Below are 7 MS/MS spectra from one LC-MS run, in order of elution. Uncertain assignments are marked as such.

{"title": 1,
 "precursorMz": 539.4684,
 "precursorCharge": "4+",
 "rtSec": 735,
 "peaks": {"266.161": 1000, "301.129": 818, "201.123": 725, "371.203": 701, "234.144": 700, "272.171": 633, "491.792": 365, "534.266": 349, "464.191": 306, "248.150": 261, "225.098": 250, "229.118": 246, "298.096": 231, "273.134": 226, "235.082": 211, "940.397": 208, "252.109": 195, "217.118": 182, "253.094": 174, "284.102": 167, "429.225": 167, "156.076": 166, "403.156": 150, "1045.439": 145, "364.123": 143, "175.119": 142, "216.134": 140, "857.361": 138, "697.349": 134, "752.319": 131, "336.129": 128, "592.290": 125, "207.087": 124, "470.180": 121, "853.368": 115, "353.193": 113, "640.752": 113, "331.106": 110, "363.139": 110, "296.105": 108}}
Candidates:
* VEN(deam)HTAC(cam)HC(cam)STC(cam)YYHKS (prob. 0.45)
* VENHTAC(cam)HC(cam)STC(cam)YYHKS with an M+1 precursor (prob. 0.45)
The 1 Da shift has two readings: isotope or deamidation.
Observed mass: 2153.844 Da
Interpreted peaks for the first candidate:
201.123 → a2
216.134 → y2-H2O
217.118 → y2-NH3
229.118 → b2
234.144 → y2
353.193 → y3-H2O
371.203 → y3
429.225 → internal-YHK
464.191 → internal-YYH
470.180 → internal-HTAC(cam)
534.266 → y4
592.290 → internal-YYHK
857.361 → y6
940.397 → y7-H2O
1045.439 → y8

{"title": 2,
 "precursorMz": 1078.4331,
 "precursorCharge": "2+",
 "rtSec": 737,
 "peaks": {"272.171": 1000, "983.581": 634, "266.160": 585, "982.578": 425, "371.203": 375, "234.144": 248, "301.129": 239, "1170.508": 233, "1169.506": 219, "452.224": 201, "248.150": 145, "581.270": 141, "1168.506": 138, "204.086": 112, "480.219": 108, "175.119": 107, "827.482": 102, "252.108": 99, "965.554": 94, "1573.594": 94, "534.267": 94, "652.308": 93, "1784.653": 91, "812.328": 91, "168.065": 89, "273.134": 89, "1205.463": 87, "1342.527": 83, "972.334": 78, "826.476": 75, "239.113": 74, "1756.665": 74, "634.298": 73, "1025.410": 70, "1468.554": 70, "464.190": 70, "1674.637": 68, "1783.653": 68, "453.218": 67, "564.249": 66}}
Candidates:
* VENHTAC(cam)HC(cam)STC(cam)YYHKS with an M+2 precursor (prob. 0.99)
PTMs: carbamidomethylation on C7, carbamidomethylation on C9 and carbamidomethylation on C12 | Elemental formula: C88H128N28O30S3 | Calculated monoisotopic mass: 2152.8513 Da | Intensity explained: 30% | Observed mass: 2154.852 Da (M+2 peak)
Interpreted peaks:
234.144 → y2
371.203 → y3
452.224 → a4
464.190 → internal-YYH
480.219 → b4
534.267 → y4
564.249 → b5-NH3
581.270 → b5
634.298 → b6-H2O
652.308 → b6
812.328 → b7
1205.463 → y9
1342.527 → y10
1573.594 → y12
1674.637 → y13
1783.653 → b14
1784.653 → b14 isotope

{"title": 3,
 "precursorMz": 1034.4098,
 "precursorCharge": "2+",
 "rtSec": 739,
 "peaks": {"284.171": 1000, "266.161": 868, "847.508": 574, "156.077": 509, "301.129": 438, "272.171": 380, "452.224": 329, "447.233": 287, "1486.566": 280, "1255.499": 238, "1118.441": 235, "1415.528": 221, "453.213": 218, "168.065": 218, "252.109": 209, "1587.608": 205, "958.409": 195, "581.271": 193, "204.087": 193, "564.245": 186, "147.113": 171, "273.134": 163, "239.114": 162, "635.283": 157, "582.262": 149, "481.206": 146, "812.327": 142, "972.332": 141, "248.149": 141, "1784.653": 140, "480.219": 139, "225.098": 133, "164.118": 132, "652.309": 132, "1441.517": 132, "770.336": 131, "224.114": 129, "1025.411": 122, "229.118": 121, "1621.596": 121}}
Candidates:
* VEN(deam)HTAC(cam)HC(cam)STC(cam)YYHK (prob. 0.70)
* VENHTAC(cam)HC(cam)STC(cam)YYHK with an M+1 precursor (prob. 0.20)
The 1 Da shift has two readings: isotope or deamidation.
Observed mass: 2066.805 Da
Interpreted peaks for the first candidate:
147.113 → y1
229.118 → b2
239.114 → internal-HT
266.161 → y2-H2O
273.134 → internal-YH-CO
284.171 → y2
301.129 → internal-YH
447.233 → y3
481.206 → b4
564.245 → b5-H2O
582.262 → b5
635.283 → b6-H2O
770.336 → y5
958.409 → y7
1025.411 → precursor-H2O++
1118.441 → y8
1255.499 → y9
1415.528 → y10
1486.566 → y11
1587.608 → y12
1621.596 → b13
1784.653 → b14

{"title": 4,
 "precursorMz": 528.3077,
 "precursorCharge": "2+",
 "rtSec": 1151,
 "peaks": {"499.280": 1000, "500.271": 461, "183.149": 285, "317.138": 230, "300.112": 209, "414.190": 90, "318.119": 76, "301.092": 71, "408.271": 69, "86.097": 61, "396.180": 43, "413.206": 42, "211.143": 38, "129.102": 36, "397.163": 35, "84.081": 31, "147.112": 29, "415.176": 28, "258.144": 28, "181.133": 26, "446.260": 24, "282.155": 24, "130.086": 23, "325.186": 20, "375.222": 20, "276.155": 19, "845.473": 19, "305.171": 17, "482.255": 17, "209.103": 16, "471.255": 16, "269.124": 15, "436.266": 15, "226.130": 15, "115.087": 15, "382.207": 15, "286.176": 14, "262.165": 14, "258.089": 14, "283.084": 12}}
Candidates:
* PINATLAVEK (prob. 0.90)
PTMs: none | Elemental formula: C47H82N12O15 | Calculated monoisotopic mass: 1054.6023 Da | Intensity explained: 20% | Observed mass: 1054.601 Da
Interpreted peaks:
84.081 → imm. K-NH3
86.097 → imm. L/I
129.102 → y1-H2O
130.086 → y1-NH3
147.112 → y1
183.149 → a2
211.143 → b2
258.144 → y2-H2O
276.155 → y2
325.186 → b3
375.222 → y3
446.260 → y4
845.473 → y8

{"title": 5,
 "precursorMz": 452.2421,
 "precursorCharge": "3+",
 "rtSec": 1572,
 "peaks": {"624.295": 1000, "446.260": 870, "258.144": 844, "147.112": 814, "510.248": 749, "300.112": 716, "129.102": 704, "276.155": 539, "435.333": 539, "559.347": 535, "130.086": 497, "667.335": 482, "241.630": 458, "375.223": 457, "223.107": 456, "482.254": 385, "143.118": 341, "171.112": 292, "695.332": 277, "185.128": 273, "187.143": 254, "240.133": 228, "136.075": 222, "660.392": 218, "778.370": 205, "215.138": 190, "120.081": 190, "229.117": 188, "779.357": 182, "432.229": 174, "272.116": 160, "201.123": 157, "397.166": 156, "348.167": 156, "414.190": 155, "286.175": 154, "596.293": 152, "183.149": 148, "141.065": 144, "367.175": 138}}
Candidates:
* C(pyrocam)RPINATLAVEK (prob. 0.75)
* other (prob. 0.25)
Observed mass: 1353.704 Da
Interpreted peaks:
129.102 → y1-H2O
130.086 → y1-NH3
143.118 → internal-AV-CO
147.112 → y1
171.112 → internal-AV
185.128 → internal-LA
187.143 → internal-TL-CO
201.123 → internal-VE-CO
215.138 → internal-TL
229.117 → internal-VE
258.144 → y2-H2O
272.116 → a2
276.155 → y2
286.175 → internal-ATL
300.112 → b2
348.167 → b6++
375.223 → y3
397.166 → b3
446.260 → y4
482.254 → a4
510.248 → b4
559.347 → y5
596.293 → b11-NH3++
624.295 → b5
660.392 → y6
667.335 → a6
695.332 → b6
778.370 → b7-H2O
779.357 → b7-NH3

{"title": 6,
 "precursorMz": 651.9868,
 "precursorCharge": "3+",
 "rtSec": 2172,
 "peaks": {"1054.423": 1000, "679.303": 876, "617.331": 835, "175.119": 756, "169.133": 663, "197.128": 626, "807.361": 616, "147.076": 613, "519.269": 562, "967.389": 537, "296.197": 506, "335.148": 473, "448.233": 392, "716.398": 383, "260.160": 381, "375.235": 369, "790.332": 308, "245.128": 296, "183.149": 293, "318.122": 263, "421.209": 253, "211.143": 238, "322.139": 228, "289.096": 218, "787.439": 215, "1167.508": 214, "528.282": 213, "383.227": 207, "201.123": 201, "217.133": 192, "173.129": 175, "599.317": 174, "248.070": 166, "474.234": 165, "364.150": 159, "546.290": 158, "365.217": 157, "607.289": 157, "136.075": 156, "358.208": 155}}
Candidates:
* PVVSYAVALSC(cam)QC(cam)ALC(cam)R (prob. 0.99)
PTMs: carbamidomethylation on C11, carbamidomethylation on C13 and carbamidomethylation on C16 | Elemental formula: C82H136N24O25S3 | Calculated monoisotopic mass: 1952.9271 Da | Intensity explained: 79% | Observed mass: 1952.939 Da
Interpreted peaks:
136.075 → imm. Y
169.133 → a2
173.129 → internal-LS-CO
175.119 → y1
197.128 → b2
201.123 → internal-LS
248.070 → internal-SC(cam)
289.096 → internal-C(cam)Q
296.197 → b3
318.122 → y2-NH3
322.139 → internal-SYA
335.148 → y2
365.217 → b4-H2O
383.227 → b4
421.209 → internal-VSYA
448.233 → y3
519.269 → y4
528.282 → b5-H2O
546.290 → b5
599.317 → b6-H2O
617.331 → b6
679.303 → y5
716.398 → b7
787.439 → b8
790.332 → y6-NH3
807.361 → y6
967.389 → y7
1054.423 → y8
1167.508 → y9

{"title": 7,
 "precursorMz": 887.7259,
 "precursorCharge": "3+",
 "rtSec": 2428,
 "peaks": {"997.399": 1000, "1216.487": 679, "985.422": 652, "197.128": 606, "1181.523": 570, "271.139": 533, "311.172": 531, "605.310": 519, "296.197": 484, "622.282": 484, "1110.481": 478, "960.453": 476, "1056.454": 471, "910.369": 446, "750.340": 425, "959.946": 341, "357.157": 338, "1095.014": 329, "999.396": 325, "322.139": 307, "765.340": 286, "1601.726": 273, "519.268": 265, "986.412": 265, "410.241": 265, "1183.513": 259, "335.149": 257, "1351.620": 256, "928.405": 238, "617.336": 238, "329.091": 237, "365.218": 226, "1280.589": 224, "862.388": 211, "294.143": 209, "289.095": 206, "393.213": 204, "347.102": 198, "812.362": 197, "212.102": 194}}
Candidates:
* EGC(cam)PVC(cam)ITVNTTIC(cam)AGYC(cam)PTMTR (prob. 0.90)
PTMs: carbamidomethylation on C3, carbamidomethylation on C6, carbamidomethylation on C14 and carbamidomethylation on C18 | Elemental formula: C108H177N31O37S5 | Calculated monoisotopic mass: 2660.1525 Da | Intensity explained: 26% | Observed mass: 2660.156 Da
Interpreted peaks:
289.095 → internal-C(cam)AG
329.091 → b3-H2O
347.102 → b3
357.157 → internal-C(cam)PV
605.310 → y5
765.340 → y6
928.405 → y7
985.422 → y8
1056.454 → y9
1216.487 → y10

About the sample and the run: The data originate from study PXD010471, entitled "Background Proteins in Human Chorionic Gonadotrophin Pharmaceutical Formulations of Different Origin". Sample from Homo sapiens. Formulations dissolved in 50 mM TEAB, reduced with DTT, alkylated with iodoacetamide, trypsin-digested overnight; LC-MS/MS on a Q Exactive. The sample was digested using trypsin. Acquisition details: instrument Q Exactive, fragmentation HCD.